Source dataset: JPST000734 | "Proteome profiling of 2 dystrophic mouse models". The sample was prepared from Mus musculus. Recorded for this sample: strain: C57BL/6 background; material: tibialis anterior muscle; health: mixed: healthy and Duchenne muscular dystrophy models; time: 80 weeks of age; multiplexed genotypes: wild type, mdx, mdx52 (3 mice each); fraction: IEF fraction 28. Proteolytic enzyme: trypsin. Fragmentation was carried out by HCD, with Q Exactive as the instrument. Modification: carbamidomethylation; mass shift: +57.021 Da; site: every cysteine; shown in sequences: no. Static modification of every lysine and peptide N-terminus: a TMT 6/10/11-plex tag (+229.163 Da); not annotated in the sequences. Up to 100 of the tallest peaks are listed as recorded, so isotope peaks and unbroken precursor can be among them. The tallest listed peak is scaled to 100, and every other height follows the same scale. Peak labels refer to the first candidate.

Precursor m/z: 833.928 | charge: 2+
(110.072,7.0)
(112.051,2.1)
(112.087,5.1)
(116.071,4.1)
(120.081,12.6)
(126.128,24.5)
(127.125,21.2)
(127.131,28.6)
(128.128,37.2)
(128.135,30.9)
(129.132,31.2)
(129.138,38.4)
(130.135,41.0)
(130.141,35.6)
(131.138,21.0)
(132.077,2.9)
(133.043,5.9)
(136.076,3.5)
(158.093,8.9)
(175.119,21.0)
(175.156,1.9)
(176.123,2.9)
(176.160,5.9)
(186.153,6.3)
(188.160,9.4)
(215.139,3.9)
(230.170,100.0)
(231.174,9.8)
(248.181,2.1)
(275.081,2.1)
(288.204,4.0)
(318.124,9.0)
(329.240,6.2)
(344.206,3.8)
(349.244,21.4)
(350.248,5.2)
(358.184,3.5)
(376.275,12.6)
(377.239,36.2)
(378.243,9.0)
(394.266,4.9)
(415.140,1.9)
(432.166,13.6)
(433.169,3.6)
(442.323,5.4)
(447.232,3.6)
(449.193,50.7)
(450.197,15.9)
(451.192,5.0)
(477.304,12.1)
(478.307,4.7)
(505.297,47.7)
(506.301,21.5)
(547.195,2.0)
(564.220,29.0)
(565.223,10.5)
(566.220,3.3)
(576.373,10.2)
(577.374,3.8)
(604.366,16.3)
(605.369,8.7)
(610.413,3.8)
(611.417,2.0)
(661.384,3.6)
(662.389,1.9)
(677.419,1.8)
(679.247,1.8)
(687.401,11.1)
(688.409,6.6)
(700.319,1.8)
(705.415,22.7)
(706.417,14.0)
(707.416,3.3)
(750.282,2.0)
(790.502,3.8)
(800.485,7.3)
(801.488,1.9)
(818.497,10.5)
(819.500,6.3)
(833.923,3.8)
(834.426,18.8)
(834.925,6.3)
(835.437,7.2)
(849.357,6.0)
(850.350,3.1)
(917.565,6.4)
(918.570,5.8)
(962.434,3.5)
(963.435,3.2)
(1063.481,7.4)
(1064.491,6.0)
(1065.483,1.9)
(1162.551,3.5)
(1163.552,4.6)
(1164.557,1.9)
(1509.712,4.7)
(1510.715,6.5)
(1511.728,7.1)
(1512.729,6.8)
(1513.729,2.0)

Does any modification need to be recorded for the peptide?
The answer is no.

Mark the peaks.
175.119 (y1), 449.193 (y3), 564.220 (y4), 679.247 (y5), 750.282 (y6), 849.357 (y7), 962.434 (y8), 1063.481 (y9), 1162.551 (y10), 377.239 (b1), 505.297 (b2), 604.366 (b3), 705.415 (b4), 818.497 (b5), 917.565 (b6), 158.093 (y1-NH3), 318.124 (y2-NH3), 432.166 (y3-NH3), 547.195 (y4-NH3), 687.401 (b4-H2O), 800.485 (b5-H2O), 349.244 (a1), 477.304 (a2), 576.373 (a3), 677.419 (a4), 790.502 (a5), 833.923 (precursor++), 215.139 (int TI), 275.081 (int NC), 112.087 (R-NH3 immonium), 120.081 (F immonium), 133.043 (C(cam) immonium), 230.170 (intact tag), 126.128 (reporter ion), 127.125 (reporter ion), 127.131 (reporter ion), 128.128 (reporter ion), 128.135 (reporter ion), 129.132 (reporter ion), 129.138 (reporter ion), 130.135 (reporter ion), 130.141 (reporter ion), 131.138 (reporter ion), 176.123 (y1 13C), 231.174 (intact tag 13C), 350.248 (a1 13C), 378.243 (b1 13C), 433.169 (y3-NH3 13C), 450.197 (y3 13C), 478.307 (a2 13C), 506.301 (b2 13C), 565.223 (y4 13C), 577.374 (a3 13C), 605.369 (b3 13C), 688.409 (b4-H2O 13C), 706.417 (b4 13C), 707.416 (b4 13C2), 801.488 (b5-H2O 13C), 819.500 (b5 13C), 918.570 (b6 13C), 963.435 (y8 13C), 1064.491 (y9 13C), 1163.552 (y10 13C), 1164.557 (y10 13C2)

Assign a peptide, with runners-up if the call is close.
1. FQVTIVADDNCR | almost certain